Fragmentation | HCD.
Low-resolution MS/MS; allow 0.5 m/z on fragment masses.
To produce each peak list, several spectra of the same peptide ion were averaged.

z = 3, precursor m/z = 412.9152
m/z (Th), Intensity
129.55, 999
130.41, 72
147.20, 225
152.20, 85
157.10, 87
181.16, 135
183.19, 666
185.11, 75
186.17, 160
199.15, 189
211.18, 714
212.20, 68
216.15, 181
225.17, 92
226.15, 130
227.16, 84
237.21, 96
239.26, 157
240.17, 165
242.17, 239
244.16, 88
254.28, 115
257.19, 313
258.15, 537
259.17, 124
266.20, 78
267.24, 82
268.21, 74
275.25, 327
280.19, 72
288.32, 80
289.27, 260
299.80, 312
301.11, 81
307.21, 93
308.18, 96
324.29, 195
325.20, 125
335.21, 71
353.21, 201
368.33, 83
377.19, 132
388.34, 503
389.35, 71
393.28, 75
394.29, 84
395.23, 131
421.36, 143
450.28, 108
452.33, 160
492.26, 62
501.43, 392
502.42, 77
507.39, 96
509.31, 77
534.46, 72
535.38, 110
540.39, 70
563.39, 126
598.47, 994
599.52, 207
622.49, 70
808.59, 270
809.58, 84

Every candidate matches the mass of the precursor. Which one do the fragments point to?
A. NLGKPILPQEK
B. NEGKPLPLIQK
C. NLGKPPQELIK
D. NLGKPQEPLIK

B, sequence NEGKPLPLIQK. For the b and y ions, the match counts are 4 for A, 10 for B, 4 for C and 4 for D.

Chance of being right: 0.99
Ion assignments: 147.20 y1, 275.25 y2, 388.34 y3, 501.43 y4, 598.47 y5, 299.80 y5 2+, 808.59 y7, 244.16 b2, 301.11 b3, 257.19 y2-H2O, 226.15 b2-H2O, 509.31 b5-NH3, 622.49 b6-NH3, 216.15 a2, 389.35 y3 13C, 502.42 y4 13C, 599.52 y5 13C, 809.58 y7 13C